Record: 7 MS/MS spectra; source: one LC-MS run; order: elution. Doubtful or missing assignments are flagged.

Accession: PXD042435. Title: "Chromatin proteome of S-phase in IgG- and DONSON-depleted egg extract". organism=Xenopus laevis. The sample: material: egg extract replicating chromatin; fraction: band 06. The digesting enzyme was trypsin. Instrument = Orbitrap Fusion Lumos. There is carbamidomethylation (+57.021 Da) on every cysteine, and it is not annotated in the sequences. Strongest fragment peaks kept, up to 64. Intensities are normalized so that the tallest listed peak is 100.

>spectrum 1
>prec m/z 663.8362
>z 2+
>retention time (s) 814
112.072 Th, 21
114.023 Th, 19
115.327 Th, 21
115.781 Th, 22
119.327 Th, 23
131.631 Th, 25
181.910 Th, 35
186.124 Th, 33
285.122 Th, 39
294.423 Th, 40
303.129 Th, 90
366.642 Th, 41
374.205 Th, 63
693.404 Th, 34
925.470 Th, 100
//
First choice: TSNVPVDSHSVGK, 60%
Peaks accounted for: 925.470 -> y9; 303.129 -> b3 +TSN; 186.124 -> y2-18; 285.122 -> b3-18

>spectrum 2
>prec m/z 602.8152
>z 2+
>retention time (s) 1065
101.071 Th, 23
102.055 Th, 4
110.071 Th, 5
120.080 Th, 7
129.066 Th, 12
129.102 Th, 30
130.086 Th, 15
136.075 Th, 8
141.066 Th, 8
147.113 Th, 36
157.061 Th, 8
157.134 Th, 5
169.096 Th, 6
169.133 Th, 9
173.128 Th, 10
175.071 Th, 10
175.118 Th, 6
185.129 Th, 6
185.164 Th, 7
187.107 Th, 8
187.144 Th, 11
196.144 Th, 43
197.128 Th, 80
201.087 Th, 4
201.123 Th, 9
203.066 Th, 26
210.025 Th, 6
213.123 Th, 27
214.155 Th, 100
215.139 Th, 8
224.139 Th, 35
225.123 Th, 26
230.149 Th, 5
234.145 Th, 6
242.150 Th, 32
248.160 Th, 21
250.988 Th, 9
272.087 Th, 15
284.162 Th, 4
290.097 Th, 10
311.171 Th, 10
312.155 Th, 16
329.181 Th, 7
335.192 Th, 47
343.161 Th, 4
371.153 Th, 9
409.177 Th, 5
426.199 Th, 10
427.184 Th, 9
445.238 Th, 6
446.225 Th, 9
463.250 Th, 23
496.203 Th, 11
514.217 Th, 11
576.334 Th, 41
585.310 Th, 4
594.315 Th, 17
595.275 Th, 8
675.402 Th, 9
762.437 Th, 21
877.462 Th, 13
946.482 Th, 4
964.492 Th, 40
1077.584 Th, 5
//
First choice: unassigned

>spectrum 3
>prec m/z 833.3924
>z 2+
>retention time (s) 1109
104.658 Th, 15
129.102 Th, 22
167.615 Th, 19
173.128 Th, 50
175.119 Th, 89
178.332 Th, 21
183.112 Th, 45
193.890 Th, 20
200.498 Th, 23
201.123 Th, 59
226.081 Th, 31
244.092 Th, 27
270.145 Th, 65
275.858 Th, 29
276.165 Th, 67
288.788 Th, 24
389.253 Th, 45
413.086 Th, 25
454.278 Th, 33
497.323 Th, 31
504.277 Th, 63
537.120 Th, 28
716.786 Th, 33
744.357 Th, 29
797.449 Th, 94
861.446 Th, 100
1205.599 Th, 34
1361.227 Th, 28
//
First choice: LSSSSDNNPM[+15.9949]IDLTR, 90%
Stretches of unproven order: L1-S2, S3-N8, P9-I11
Peaks accounted for: 175.119 -> y1 +R; 276.165 -> y2 +T; 389.253 -> y3 +L; 504.277 -> y4 +D; 861.446 -> y7 +PM[+15.9949]I; 201.123 -> b2 +LS; 797.449 -> y7-64; 183.112 -> b2-18; 270.145 -> b3-18; 173.128 -> a2

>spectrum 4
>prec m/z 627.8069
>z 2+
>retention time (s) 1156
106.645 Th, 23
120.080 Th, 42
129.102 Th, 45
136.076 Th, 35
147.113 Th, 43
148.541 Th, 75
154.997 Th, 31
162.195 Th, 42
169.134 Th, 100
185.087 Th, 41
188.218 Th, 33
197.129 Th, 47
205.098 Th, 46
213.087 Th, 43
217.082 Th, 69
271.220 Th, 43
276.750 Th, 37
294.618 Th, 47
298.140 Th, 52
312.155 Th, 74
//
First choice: not identified

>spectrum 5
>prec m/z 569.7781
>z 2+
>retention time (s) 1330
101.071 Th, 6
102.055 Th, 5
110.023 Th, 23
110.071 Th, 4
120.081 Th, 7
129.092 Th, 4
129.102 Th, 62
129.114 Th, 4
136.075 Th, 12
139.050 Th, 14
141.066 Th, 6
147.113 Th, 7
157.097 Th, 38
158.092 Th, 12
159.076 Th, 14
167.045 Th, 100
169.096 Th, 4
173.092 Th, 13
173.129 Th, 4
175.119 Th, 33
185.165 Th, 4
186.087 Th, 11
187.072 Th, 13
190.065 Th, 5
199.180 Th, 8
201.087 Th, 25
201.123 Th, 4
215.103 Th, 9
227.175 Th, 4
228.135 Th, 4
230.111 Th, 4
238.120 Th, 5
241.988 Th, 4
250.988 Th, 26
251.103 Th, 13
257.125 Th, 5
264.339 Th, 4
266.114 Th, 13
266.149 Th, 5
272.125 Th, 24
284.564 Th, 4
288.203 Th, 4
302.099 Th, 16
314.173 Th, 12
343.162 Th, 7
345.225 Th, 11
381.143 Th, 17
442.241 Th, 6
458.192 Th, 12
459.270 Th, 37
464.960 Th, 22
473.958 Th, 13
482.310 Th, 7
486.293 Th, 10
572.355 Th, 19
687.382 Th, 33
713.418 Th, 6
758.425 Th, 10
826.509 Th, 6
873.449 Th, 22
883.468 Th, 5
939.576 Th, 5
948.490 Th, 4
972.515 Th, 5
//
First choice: no confident match

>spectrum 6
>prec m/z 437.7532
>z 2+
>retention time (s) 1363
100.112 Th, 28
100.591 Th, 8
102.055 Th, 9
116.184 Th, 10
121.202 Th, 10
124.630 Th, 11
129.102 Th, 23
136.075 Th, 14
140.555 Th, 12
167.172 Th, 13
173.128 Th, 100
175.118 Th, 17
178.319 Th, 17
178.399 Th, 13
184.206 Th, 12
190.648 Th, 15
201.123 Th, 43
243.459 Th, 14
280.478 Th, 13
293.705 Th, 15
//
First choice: no reliable match

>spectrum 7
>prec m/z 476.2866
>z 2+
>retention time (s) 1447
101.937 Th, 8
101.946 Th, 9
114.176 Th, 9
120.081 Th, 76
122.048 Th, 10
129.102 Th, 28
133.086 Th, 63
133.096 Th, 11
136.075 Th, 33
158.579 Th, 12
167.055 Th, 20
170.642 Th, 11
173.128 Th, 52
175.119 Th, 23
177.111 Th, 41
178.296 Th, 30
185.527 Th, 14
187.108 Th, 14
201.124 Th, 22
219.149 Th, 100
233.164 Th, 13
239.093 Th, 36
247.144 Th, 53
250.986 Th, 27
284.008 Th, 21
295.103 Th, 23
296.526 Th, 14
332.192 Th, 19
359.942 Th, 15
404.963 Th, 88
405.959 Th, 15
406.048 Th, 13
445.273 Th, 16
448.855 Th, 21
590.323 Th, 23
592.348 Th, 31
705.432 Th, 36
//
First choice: VFLFLNAK, 80%
Peaks accounted for: 332.192 -> y3 +NAK; 445.273 -> y4 +L; 592.348 -> y5 +F; 705.432 -> y6 +L; 247.144 -> b2 +VF; 129.102 -> y1-18; 201.124 -> y2-17; 219.149 -> a2; 120.081 -> imm F